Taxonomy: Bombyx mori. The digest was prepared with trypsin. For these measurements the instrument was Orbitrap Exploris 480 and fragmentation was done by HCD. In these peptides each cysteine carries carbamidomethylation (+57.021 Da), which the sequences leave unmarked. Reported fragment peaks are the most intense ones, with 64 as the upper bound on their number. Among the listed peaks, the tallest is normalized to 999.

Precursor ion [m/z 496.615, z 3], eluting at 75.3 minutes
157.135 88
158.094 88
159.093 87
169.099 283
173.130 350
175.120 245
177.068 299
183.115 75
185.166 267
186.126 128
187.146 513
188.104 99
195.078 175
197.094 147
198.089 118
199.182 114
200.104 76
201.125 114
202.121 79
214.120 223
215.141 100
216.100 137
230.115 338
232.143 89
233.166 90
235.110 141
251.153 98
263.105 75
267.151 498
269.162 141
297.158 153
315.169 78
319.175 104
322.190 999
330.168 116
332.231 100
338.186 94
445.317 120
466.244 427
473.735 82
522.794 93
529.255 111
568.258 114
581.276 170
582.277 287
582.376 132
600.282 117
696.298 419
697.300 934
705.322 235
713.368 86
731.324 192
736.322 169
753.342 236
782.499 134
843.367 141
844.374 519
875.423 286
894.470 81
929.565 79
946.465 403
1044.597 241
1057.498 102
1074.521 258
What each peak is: y3 +GKK = 332.231, y4 +I = 445.317, y5 +H = 582.376, y7 +SL = 782.499, y8 +F = 929.565, y9 +D = 1044.597, y9 2+ = 522.794, b2 +TQ = 230.115, a2 = 202.121
Rank 1: TQTLDFSLHIGKK - 90%
Formula: C67H110N18O20
Matched intensity: 10%
Bond coverage: 7 of 12
Neutral mass: 1486.823 Da
Probably mixed in: VNTVQAGLHMDFR, charge 3, m/z 496.59; its peaks: y1 = 175.120, b2 = 214.120, b3 = 315.169, y2 = 322.190, y4 = 568.258, y5 = 705.322, y7 = 875.423, y8 = 946.465, y9 = 1074.521